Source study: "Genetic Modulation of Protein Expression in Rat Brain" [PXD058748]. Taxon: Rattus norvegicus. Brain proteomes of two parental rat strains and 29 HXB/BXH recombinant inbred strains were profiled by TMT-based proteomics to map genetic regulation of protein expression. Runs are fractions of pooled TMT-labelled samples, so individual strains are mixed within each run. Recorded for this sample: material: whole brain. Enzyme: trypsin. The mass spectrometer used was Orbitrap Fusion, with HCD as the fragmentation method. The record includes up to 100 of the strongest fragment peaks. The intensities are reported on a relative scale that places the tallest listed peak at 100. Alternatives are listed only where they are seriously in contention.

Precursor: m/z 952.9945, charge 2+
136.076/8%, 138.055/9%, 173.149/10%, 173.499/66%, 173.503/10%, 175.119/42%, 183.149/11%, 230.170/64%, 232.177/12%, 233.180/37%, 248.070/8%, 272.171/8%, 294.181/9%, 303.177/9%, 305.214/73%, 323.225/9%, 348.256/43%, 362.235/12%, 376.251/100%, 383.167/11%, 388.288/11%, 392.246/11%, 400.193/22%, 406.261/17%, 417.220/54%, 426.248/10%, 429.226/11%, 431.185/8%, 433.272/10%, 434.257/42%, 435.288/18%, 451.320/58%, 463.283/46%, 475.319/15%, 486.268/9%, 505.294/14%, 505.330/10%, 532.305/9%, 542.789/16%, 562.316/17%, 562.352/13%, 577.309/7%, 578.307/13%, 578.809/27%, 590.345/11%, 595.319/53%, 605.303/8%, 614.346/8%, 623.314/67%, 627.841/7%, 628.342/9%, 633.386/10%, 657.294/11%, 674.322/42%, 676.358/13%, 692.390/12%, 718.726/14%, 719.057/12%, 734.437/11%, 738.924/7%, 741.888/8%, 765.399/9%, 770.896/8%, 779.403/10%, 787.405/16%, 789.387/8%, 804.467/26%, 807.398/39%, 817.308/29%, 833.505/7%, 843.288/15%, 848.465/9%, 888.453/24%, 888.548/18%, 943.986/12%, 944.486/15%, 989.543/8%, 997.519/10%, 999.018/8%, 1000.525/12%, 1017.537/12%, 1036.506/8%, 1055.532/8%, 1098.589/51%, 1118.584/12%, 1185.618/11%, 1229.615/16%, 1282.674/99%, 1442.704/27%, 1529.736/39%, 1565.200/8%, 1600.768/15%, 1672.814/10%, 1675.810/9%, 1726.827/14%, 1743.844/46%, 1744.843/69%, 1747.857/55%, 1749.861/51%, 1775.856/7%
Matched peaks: {"y(1)": 175.119, "y(2)": 303.177, "y(3)": 417.220, "y(6)": 674.322, "y(7)": 787.405, "y(8)": 888.453, "y(10)": 1098.589, "y(11)": 1185.618, "y(12)": 1282.674, "y(13)": 1442.704, "y(14)": 1529.736, "b(1)": 376.251, "b(2)": 463.283, "b(3)": 623.314, "b(5)": 807.398, "b(7)": 1017.537, "b(8)": 1118.584, "y(3)-NH3": 400.193, "y(6)-NH3": 657.294, "b(3)-H2O": 605.303, "b(5)-H2O": 789.387, "a(1)": 348.256, "a(2)": 435.288, "a(3)": 595.319, "a(5)": 779.403, "a(7)": 989.543, "precursor-H2O++": 943.986, "precursor-NH3++": 944.486, "internal SC(+57.02)": 248.070, "cleaved tag": 305.214}
First choice: (+304.21)-ASC(+57.02)PSPLTIGAENQR
Conf.: 0.99
Molecular formula: C73[13C]7H134N22[15N]2O27S
Calculated monoisotopic mass: 1903.9747 Da
Precursor mass error: -0.1 ppm
Backbone bonds with an ion: 11 of 14